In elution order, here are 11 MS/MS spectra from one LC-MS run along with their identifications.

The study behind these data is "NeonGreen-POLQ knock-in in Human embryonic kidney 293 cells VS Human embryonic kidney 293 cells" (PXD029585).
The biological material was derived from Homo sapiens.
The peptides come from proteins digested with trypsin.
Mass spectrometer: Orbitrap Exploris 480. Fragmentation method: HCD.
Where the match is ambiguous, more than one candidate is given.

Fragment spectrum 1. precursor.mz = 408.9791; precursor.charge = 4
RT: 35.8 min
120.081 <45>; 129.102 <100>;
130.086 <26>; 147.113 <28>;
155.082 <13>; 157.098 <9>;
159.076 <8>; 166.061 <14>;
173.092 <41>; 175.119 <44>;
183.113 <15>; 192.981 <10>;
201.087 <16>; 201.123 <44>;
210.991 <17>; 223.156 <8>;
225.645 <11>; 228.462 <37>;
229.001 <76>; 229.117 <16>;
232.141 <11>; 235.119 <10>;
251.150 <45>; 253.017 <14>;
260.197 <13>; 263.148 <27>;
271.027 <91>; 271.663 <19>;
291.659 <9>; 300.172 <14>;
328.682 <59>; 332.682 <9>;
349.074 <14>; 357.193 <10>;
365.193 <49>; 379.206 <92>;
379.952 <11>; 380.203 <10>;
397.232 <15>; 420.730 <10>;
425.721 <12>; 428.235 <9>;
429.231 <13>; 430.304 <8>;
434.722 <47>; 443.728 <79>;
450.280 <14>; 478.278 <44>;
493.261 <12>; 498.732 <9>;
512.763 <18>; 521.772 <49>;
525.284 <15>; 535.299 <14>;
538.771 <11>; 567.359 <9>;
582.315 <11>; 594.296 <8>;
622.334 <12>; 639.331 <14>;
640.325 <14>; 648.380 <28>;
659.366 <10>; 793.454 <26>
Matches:
1. LHNILGVETGGPGGRR (almost certain)
Ions assigned:
  129.10 internal GV-CO
  130.09 y3+++
  155.08 internal GP
  157.10 internal GV
  159.08 internal TG
  175.12 y1+
  201.12 internal VE-CO
  223.16 a2+
  229.12 internal VE
  251.15 b2+
  263.15 y5-NH3++
  271.66 y5++
  291.66 y6-NH3++
  300.17 y6++
  328.68 y7++
  365.19 b3+
  379.21 y8++
  428.24 y4-NH3+
  434.72 y9-H2O++
  443.73 y9++
  450.28 a4+
  478.28 b4+
  493.26 y10++
  512.76 y11-H2O++
  521.77 y11++
  525.28 y5-NH3+
  582.32 y6-NH3+
  639.33 y7-NH3+
  648.38 b6+

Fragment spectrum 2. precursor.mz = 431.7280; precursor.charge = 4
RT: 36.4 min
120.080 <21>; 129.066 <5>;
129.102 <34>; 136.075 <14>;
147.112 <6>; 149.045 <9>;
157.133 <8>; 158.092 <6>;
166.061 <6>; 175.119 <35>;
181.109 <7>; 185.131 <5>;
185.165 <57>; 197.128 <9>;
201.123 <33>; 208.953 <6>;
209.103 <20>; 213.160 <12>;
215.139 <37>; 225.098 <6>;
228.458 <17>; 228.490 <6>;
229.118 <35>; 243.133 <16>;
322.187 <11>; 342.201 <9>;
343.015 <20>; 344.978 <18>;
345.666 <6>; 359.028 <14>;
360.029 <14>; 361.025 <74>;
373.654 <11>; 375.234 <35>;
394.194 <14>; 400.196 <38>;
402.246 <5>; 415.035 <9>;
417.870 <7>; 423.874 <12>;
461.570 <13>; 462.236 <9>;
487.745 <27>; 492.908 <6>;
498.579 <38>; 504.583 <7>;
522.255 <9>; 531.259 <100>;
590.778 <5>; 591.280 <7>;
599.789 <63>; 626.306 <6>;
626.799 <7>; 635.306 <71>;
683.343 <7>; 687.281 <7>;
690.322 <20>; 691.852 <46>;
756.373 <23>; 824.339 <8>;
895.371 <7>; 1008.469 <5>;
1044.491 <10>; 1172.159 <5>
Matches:
1. IVELAHSGARPCDISR (almost certain)
Ions assigned:
  129.07 internal GA
  158.09 y1-NH3+
  175.12 y1+
  181.11 internal AH-CO
  185.17 a2+
  201.12 internal IS
  209.10 internal AH
  213.16 b2+
  215.14 internal EL-CO
  225.10 internal HS
  229.12 internal VE
  243.13 internal EL
  322.19 internal LAH
  342.20 b3+
  345.67 y6++
  375.23 y3+
  400.20 y11+++
  423.87 y12+++
  461.57 y13+++
  487.75 y9++
  504.58 y14+++
  522.26 y10-H2O++
  531.26 y10++
  590.78 y11-H2O++
  591.28 y11-NH3++
  599.79 y11++
  626.31 y12-H2O++
  626.80 y12-NH3++
  635.31 y12++
  683.34 y13-NH3++
  690.32 y6+
  691.85 y13++
  756.37 y14++
  1044.49 y10-NH3+

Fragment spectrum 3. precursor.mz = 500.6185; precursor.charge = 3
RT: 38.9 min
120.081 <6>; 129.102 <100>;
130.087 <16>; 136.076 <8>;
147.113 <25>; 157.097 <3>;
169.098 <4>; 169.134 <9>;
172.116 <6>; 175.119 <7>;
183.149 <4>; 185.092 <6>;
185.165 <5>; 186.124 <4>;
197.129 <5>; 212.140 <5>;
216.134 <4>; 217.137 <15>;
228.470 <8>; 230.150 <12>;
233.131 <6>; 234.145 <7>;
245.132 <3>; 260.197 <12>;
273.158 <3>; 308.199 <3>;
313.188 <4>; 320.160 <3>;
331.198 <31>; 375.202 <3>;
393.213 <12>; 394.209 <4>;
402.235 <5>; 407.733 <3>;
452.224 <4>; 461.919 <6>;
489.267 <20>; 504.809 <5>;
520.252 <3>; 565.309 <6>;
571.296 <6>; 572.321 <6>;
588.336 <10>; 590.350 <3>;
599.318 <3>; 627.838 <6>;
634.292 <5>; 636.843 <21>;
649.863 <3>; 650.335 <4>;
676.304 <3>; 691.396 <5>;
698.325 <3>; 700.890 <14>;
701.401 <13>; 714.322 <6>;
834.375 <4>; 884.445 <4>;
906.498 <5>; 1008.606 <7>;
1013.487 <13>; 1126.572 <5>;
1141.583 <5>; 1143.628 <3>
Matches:
1. VKEDQIRELELK (highly likely)
Ions assigned:
  129.10 y1-H2O+
  130.09 y1-NH3+
  147.11 y1+
  260.20 y2+
  572.32 y9++
  627.84 y10-H2O++
  636.84 y10++
  700.89 y11++
  1143.63 y9+
Apparently also in the isolation window: TKYPTQSGKPPLLVSAPSK, 4+, precursor 500.54. Ions: b2+ 230.15, y2+ 234.15, y3+ 331.20, b3+ 393.21, y4+ 402.24, y5+ 489.27, y6+ 588.34, y10+ 1008.61

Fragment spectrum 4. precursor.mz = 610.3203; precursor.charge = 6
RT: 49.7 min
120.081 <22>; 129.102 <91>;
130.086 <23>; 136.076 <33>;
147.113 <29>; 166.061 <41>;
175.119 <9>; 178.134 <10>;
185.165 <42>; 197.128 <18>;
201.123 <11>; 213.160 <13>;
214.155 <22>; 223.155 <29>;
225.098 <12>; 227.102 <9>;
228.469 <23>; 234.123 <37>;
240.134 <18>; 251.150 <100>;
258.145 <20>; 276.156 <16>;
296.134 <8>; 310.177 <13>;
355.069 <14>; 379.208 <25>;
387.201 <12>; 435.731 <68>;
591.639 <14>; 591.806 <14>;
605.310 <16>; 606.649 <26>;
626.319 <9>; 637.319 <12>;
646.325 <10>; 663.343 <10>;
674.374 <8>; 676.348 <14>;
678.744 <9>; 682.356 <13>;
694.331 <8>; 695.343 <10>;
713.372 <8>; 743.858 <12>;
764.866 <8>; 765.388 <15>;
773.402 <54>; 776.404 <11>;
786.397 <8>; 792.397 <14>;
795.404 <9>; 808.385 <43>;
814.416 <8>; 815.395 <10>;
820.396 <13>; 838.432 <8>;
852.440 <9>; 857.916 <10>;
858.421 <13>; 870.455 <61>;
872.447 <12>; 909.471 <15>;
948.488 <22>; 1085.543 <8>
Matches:
1. LHQITSQLSHAFPELHPRPNPEEKPPASLEEK (highly likely)
Ions assigned:
  120.08 imm(F)
  129.10 y1-H2O+
  130.09 y1-NH3+
  147.11 y1+
  201.12 internal LS
  223.16 a2+
  225.10 internal SH
  227.10 internal PE
  251.15 b2+
  258.15 y2-H2O+
  276.16 y2+
  296.13 internal SHA
  379.21 b3+
  387.20 y7++
  435.73 y8++
  605.31 y5+
  606.65 y16+++
  663.34 b6-NH3+
  676.35 y6+
  682.36 b12++
  765.39 y20+++
  773.40 y7+
  786.40 b14-H2O++
  795.40 b14++
  814.42 y21+++
  852.44 y8-H2O+
  870.46 y8+
  909.47 y16++

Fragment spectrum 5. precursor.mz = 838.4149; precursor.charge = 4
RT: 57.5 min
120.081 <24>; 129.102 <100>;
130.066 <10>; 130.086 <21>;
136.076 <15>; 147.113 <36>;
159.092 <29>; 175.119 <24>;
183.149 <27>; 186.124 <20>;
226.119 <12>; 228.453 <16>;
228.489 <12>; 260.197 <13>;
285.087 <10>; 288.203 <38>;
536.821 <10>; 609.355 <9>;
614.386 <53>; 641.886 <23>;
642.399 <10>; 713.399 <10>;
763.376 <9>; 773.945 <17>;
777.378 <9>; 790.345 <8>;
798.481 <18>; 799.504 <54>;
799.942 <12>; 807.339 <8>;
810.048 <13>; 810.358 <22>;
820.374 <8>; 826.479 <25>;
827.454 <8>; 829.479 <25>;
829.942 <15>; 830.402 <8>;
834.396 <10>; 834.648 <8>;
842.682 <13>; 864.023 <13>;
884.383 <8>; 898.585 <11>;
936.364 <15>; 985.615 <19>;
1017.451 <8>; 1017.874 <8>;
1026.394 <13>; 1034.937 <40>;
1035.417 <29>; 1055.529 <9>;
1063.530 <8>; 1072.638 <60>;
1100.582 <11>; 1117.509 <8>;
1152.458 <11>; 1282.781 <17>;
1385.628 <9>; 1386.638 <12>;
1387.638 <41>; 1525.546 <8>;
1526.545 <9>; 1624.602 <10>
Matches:
1. WDKDDFESEEEDVKSTQPISSVGKPASVIK (highly likely)
Ions assigned:
  120.08 imm(F)
  129.10 y1-H2O+
  130.09 y1-NH3+
  147.11 y1+
  159.09 imm(W)
  186.12 internal GK
  226.12 internal QP
  260.20 y2+
  536.82 y11++
  609.36 y18+++
  614.39 y6+
  641.89 y13++
  799.50 y8+
  807.34 b6+
  864.02 y17++
  898.59 y9+
  936.36 b7+
  985.62 y10+
  1034.94 b17++
  1055.53 y29+++
  1072.64 y11+
  1152.46 b9+
  1282.78 y13+
  1525.55 b12+
  1526.55 b12+ isotope
  1624.60 b13+

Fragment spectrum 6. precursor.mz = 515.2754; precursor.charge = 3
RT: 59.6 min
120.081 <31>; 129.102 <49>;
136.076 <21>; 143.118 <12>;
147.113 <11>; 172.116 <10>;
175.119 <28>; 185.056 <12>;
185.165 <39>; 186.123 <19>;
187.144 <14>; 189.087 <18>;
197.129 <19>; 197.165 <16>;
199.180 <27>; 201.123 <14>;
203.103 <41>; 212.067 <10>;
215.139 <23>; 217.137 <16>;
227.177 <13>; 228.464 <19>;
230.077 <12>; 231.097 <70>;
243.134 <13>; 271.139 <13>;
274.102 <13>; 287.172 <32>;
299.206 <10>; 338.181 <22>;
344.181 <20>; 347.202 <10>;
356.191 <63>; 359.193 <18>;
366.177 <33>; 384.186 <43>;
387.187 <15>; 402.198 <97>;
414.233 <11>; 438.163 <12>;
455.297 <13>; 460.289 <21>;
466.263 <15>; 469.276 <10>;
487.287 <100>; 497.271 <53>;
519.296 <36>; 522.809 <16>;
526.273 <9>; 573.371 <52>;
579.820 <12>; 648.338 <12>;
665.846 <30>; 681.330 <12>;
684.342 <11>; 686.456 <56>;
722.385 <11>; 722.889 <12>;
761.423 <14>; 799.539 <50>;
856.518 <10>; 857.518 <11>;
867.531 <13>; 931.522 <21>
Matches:
1. DNNGVIGLLEPM[+15.9949]KK (highly likely)
Ions assigned:
  129.10 y1-H2O+
  147.11 y1+
  212.07 b2-H2O+
  230.08 b2+
  455.30 y4-CH4SO+
  466.26 y8++
  519.30 y4+
  522.81 y9++
  648.34 y5+
  761.42 y6+
  867.53 y8-CH4SO+
  931.52 y8+
Apparently also in the isolation window: TEIIILATR, 2+, precursor 515.32. Ions: y1+ 175.12, b2+ 231.10, b3+ 344.18, y3+ 347.20, y4+ 460.29, y5+ 573.37, y6+ 686.46, y7+ 799.54

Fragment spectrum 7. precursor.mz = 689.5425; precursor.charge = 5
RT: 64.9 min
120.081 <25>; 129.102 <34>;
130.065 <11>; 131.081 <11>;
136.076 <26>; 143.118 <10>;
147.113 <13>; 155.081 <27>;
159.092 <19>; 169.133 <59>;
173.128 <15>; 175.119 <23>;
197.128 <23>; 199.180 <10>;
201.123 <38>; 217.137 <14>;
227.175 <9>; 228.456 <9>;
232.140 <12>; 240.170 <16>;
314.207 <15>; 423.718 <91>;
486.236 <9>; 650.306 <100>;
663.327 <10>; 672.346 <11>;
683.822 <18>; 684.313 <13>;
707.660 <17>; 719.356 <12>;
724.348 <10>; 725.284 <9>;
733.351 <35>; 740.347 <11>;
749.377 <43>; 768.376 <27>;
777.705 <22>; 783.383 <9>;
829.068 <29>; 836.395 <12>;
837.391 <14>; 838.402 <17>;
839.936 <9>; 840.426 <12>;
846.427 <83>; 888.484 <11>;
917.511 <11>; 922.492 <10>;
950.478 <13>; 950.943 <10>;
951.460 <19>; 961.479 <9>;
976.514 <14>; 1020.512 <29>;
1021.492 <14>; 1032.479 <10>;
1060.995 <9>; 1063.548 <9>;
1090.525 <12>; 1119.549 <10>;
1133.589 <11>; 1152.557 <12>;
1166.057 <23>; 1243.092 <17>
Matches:
1. GM[+15.9949]ACVGRTKECTIVPSNHYGPIPGIPVGTMWR (highly likely)
Ions assigned:
  136.08 imm(Y)
  155.08 internal GP
  159.09 imm(W)
  169.13 internal VP-CO
  175.12 y1+
  197.13 internal VP
  314.21 internal TIV
  423.72 y7++
  486.24 internal PVGTM
  650.31 y5+
  683.82 b13++
  707.66 b20+++
  724.35 b14-H2O++
  733.35 b14++
  749.38 y6+
  777.71 b22+++
  829.07 b24+++
  846.43 y7+
  950.94 b18++
  1032.48 b19++
  1061.00 b20++
  1090.53 b31+++
  1166.06 b22++
  1243.09 b24++

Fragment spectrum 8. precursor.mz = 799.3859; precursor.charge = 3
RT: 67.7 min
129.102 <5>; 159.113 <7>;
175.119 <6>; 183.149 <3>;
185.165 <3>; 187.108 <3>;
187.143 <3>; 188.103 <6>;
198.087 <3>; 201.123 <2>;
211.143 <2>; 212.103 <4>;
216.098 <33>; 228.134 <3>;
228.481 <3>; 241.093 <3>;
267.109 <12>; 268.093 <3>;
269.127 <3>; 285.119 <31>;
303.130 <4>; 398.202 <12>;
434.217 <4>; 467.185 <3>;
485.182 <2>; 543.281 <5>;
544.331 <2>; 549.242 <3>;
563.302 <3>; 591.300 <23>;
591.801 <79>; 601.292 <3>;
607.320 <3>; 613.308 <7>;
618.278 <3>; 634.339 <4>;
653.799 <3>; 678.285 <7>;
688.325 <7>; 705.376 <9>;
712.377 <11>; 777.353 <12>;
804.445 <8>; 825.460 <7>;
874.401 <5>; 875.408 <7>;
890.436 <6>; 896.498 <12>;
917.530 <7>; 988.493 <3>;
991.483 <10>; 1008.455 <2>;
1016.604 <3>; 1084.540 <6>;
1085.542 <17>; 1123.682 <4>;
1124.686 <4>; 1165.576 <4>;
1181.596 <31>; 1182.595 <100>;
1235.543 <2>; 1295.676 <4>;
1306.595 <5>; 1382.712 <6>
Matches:
1. VQELHPESGEEAVTLVEDMQR (highly likely)
Ions assigned:
  175.12 y1+
  228.13 b2+
  434.22 y3+
  549.24 y4+
  607.32 b5+
  618.28 b11++
  653.80 b12++
  678.29 y5+
  777.35 y6+
  890.44 y7+
  991.48 y8+
  1235.54 b11+
  1306.60 b12+
Apparently also in the isolation window: NTSLPPLWSPEAER, 2+, precursor 798.90. Ions: b2+ 216.10, b3+ 303.13, y5+ 601.29, y6+ 688.33, y7+ 874.40, y9+ 1084.54, y10+ 1181.60

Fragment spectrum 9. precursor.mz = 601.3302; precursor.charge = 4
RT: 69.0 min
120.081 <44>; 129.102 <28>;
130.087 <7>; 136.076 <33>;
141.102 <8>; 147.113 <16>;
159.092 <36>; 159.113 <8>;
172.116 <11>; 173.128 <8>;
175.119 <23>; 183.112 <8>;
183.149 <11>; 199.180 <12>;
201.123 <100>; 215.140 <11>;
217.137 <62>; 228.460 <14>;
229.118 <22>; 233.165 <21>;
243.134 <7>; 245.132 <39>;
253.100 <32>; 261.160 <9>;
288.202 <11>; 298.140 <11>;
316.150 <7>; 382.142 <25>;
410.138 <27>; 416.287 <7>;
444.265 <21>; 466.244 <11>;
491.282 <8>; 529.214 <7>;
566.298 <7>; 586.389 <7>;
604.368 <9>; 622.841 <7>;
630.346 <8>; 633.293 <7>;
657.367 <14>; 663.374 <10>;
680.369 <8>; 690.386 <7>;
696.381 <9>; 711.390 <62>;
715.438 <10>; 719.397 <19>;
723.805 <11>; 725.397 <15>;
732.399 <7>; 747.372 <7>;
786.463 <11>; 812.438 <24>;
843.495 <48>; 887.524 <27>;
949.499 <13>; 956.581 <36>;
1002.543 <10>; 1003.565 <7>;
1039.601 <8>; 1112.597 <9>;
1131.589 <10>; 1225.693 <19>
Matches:
1. DLSVLMDRLPSLLHTPSSHKR (highly likely)
Ions assigned:
  175.12 y1+
  201.12 a2+
  229.12 b2+
  298.14 b3-H2O+
  316.15 b3+
  466.24 y8-H2O++
  622.84 y11-H2O++
  663.37 y17+++
  680.37 y12++
  696.38 y18+++
  711.39 y6+
  725.40 y19+++
  812.44 y7+
  949.50 y8+

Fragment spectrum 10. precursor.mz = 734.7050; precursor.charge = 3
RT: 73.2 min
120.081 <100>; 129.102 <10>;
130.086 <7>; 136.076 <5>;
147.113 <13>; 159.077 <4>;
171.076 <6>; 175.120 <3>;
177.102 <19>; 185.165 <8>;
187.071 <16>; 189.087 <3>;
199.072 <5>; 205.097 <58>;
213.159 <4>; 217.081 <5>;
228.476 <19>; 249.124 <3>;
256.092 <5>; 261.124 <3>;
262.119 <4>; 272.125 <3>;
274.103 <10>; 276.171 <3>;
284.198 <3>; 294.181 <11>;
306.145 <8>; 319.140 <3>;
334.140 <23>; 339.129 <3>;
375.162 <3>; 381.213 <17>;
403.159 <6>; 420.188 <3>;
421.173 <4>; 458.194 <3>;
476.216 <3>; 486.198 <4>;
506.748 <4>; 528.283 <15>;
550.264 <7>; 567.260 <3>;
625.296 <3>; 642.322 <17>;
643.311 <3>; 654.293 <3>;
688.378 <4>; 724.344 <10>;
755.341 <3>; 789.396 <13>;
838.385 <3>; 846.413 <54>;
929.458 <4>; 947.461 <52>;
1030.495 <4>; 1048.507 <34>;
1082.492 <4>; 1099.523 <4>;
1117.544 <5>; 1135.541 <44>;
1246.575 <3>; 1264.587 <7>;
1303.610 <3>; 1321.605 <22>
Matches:
1. VIAVFKDVFGSNSNPYMGTR (highly likely)
Ions assigned:
  120.08 imm(F)
  136.08 imm(Y)
  175.12 y1+
  185.17 a2+
  213.16 b2+
  276.17 y2+
  284.20 b3+
  724.34 y6+
  838.39 y7+
Apparently also in the isolation window: FGESTTGFNFSFK, 2+, precursor 734.84. Ions: y1+ 147.11, b2+ 205.10, y2+ 294.18, b3+ 334.14, y3+ 381.21, b4+ 421.17, y4+ 528.28, y5+ 642.32, y6+ 789.40, y7+ 846.41, y8+ 947.46, y9+ 1048.51, y10+ 1135.54, y11+ 1264.59, y12+ 1321.61

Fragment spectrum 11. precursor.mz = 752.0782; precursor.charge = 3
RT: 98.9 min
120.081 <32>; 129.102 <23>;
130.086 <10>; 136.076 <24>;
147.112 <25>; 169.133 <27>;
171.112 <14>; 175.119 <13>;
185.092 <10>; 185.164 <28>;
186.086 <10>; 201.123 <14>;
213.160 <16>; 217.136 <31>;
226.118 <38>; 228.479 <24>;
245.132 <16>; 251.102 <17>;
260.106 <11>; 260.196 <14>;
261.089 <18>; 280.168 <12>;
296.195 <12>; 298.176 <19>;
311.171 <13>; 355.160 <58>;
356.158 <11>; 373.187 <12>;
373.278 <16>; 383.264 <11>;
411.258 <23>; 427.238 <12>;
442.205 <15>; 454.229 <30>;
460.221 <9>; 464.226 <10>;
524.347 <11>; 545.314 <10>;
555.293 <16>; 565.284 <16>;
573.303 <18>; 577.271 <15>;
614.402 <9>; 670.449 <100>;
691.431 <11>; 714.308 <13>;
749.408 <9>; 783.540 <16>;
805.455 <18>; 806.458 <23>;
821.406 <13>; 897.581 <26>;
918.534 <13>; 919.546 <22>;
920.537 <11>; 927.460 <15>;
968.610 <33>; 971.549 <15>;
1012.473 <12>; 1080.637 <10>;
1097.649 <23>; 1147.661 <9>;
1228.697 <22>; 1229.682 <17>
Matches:
1. LMQSLPQEVMEANLPSILLK (almost certain)
Ions assigned:
  129.10 y1-H2O+
  130.09 y1-NH3+
  147.11 y1+
  217.14 a2+
  245.13 b2+
  260.20 y2+
  298.18 internal SLP
  355.16 internal PQE
  356.16 b3-NH3+
  373.19 b3+
  373.28 y3+
  383.26 y7-H2O++
  411.26 internal LPSI
  442.21 b4-H2O+
  454.23 internal PQEV
  460.22 b4+
  524.35 internal PSILL
  545.31 a5+
  555.29 b5-H2O+
  573.30 b5+
  670.45 y6+
  714.31 internal PQEVME
  783.54 y7+
  897.58 y8+
  927.46 b8+
  968.61 y9+
  1080.64 y10-NH3+
  1097.65 y10+
  1228.70 y11+